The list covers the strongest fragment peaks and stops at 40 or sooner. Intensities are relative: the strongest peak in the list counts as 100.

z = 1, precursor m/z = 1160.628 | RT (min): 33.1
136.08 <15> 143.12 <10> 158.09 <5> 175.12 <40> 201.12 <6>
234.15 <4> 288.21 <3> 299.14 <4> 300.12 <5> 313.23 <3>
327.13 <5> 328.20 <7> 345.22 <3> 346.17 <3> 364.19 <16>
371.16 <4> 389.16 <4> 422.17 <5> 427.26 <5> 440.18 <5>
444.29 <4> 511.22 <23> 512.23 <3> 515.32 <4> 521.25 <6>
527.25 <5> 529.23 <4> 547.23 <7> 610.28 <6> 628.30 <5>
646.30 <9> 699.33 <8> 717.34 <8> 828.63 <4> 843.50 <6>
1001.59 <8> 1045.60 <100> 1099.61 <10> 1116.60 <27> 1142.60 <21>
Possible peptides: {"DTTASAVAVGLR": "99%"}
Modified residues: none
Molecular formula: C48H85N15O18
Monoisotopic mass: 1159.6197 Da
Backbone bonds with an ion: 9 of 11
Species: Mus musculus
Ions assigned: 1045.60 -> y11; 175.12 -> y1; 1142.60 -> precursor-H2O; 646.30 -> b7; 699.33 -> b8-H2O; 717.34 -> b8; 547.23 -> b6; 843.50 -> y9; 628.30 -> b7-H2O; 515.32 -> y5; 529.23 -> b6-H2O; 444.29 -> y4; 389.16 -> b4; 345.22 -> y3; 288.21 -> y2

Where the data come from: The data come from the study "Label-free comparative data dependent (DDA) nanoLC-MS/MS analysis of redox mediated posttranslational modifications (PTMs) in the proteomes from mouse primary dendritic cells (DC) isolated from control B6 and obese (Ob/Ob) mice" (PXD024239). The sample was prepared from Mus musculus. Proteolytic enzyme: trypsin. Which instrument? Q Exactive HF.